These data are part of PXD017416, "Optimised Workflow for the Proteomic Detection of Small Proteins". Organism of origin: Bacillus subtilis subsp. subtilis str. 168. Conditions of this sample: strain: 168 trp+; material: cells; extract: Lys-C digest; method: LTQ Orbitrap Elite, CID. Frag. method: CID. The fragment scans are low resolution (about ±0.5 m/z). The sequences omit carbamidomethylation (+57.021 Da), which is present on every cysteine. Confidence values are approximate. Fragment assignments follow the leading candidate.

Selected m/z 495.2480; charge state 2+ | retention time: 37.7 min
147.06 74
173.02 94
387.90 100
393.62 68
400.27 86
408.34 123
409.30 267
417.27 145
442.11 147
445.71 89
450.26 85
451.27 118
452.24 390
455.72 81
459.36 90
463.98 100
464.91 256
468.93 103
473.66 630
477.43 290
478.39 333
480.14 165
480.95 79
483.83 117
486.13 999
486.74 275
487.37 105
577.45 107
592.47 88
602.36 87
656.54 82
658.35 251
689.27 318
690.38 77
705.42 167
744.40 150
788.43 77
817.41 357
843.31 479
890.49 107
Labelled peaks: 147.06 (y1), 602.36 (y5), 689.27 (y6), 817.41 (y7), 409.30 (y7++), 173.02 (b1), 387.90 (b3), 744.40 (b6), 843.31 (b7), 486.13 (precursor-H2O++), 690.38 (y6 M+1)
Peptide candidates: {"[+43.0058]-EQSDQLVK": "fairly confident, 85%"}
Molecular formula: C40H68N12O17; Calculated mass: 988.4825 Da; Error: -1.1 ppm; Matched intensity: 39%; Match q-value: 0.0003; Protein: Iron uptake system component EfeM (efeM, P39596); Protein positions: 160-167; Taxon: Bacillus subtilis; Neutral mass: 988.481 Da